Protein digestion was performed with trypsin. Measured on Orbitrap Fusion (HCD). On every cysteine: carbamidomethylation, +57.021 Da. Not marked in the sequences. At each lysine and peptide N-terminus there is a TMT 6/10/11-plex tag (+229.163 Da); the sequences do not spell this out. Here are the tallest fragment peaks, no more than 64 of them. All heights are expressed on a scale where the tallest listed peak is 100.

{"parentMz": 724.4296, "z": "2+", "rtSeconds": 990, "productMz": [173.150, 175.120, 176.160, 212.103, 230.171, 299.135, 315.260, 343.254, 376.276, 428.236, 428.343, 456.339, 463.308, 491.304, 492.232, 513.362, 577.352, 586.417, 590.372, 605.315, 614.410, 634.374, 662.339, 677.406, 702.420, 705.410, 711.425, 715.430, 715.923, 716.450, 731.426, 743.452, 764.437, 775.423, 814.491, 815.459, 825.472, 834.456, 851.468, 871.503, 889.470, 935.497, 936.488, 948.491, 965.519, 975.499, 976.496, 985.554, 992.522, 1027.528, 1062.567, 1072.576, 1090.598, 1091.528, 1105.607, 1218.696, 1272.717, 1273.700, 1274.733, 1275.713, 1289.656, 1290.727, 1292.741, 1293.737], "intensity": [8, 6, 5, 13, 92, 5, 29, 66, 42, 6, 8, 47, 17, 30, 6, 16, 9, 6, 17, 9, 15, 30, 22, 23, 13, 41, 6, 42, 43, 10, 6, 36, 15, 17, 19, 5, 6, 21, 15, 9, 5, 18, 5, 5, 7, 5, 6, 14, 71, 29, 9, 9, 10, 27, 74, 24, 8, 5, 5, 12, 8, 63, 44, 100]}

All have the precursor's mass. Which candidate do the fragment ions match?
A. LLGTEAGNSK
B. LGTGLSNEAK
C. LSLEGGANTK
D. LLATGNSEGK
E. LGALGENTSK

A, peptide LLGTEAGNSK. Matched b and y ions per candidate: 18 for A, 4 for B, 4 for C, 6 for D and 6 for E.

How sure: 99%
Peak identities:
  230.171 intact tag
  1105.607 y(9)
  992.522 y(8)
  343.254 b(1)
  456.339 b(2)
  715.923 precursor-17(2+)
  715.430 precursor-18(2+)
  376.276 y(1)
  705.410 y(5)
  743.452 b(5)
  634.374 y(4)
  315.260 a(1)
  834.456 y(6)
  814.491 b(6)
  935.497 y(7)
  463.308 y(2)
  513.362 b(3)
  614.410 b(4)
  985.554 b(8)
  577.352 y(3)
  871.503 b(7)
  1072.576 b(9)
  428.343 a(2)
  976.496 y(8)-17+i
  586.417 a(4)
  975.499 y(8)-17